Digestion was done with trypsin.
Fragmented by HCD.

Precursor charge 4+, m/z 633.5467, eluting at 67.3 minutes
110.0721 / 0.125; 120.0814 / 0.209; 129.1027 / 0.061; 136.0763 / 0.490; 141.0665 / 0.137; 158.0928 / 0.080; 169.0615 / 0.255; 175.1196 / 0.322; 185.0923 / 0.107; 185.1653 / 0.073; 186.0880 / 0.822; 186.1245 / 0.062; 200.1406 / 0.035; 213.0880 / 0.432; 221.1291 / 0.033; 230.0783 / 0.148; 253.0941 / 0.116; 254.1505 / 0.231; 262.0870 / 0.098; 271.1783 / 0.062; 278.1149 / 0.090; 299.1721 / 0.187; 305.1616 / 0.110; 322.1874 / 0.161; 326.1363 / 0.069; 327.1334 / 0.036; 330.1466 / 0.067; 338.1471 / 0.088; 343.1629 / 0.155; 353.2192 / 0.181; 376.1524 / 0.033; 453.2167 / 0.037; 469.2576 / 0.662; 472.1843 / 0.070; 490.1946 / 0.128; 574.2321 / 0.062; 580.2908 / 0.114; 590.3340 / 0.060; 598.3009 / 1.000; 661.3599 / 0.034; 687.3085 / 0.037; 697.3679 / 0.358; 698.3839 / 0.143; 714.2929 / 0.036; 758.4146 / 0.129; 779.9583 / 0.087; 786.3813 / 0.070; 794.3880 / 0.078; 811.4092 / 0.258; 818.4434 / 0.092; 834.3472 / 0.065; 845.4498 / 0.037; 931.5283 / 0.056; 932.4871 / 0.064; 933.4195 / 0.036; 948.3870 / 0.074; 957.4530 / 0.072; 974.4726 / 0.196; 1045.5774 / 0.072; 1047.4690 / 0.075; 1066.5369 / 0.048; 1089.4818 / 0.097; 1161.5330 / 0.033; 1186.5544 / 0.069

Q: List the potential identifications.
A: ANIVAYHDSIM(ox)NPDYNVEFFR
How sure: very high

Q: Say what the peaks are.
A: 110.0721 -> immonium H; 120.0814 -> immonium F; 136.0763 -> immonium Y; 158.0928 -> a2+; 169.0615 -> b2-NH3+; 175.1196 -> y1+; 185.0923 -> internal PD-CO; 186.0880 -> b2+; 213.0880 -> internal PD; 253.0941 -> internal HD; 262.0870 -> internal M(ox)N; 271.1783 -> a3+; 278.1149 -> internal YN; 299.1721 -> b3+; 305.1616 -> y2-NH3+; 322.1874 -> y2+; 343.1629 -> internal NVE; 376.1524 -> internal PDY; 469.2576 -> y3+; 490.1946 -> internal NPDY; 580.2908 -> y4-H2O+; 598.3009 -> y4+; 697.3679 -> y5+; 794.3880 -> y6-NH3+; 811.4092 -> y6+; 957.4530 -> y7-NH3+; 974.4726 -> y7+; 1066.5369 -> b10-H2O+; 1186.5544 -> y9+

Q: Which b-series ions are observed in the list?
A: b2 and b3.

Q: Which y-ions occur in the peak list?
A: y1, y2, y3, y4, y5, y6, y7 and y9.

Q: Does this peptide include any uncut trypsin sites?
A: No site was missed.